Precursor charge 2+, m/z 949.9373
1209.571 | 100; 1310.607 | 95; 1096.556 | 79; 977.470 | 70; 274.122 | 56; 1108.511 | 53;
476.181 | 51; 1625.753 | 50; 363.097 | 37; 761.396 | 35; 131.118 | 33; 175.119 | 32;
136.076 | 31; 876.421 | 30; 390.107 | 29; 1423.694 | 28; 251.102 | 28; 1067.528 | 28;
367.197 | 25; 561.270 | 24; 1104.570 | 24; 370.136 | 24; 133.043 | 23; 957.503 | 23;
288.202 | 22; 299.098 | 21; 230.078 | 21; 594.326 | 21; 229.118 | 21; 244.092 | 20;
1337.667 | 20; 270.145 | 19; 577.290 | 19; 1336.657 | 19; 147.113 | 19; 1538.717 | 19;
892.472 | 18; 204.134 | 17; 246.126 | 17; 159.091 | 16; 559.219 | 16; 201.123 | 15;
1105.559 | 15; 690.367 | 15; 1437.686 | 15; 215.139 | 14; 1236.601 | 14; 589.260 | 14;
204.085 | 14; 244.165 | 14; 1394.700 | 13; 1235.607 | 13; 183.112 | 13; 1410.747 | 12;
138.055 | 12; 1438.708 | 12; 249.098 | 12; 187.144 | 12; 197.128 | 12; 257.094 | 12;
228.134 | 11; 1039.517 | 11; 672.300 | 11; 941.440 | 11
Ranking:
1) LC[+57.0215]SDLTTMTDALC[+57.0215]ELR (very high)
Matched intensity: 53%; Protein match: Vinculin (PSYICH_LOCUS3225, A0A9P0G8R2); Location: 323-338; Measured neutral mass: 1897.860 Da; Residues the ladder does not order: L1-C2, L12-E14
Peak assignments:
ion	m/z
y10	1209.57
y11	1310.61
y8	977.47
b2	274.12
y9	1108.51
b4	476.18
y14	1625.75
C[+57.0215]SD internal	363.10
y6	761.40
y1	175.12
y7	876.42
y12	1423.69
a5	561.27
Imm-C(cam)	133.04
y2	288.20
DL internal	229.12
y13	1538.72
a2	246.13
DL-CO internal	201.12
y5	690.37
LT internal	215.14
b5	589.26
LT-CO internal	187.14
LT-H2O internal	197.13
b6-H2O	672.30

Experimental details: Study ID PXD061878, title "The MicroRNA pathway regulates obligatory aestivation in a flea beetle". Source species: Psylliodes chrysocephalus. Sample conditions: material: whole body, adult females (pool of 4). The digest was prepared with trypsin. Which instrument and fragmentation? Q Exactive and HCD.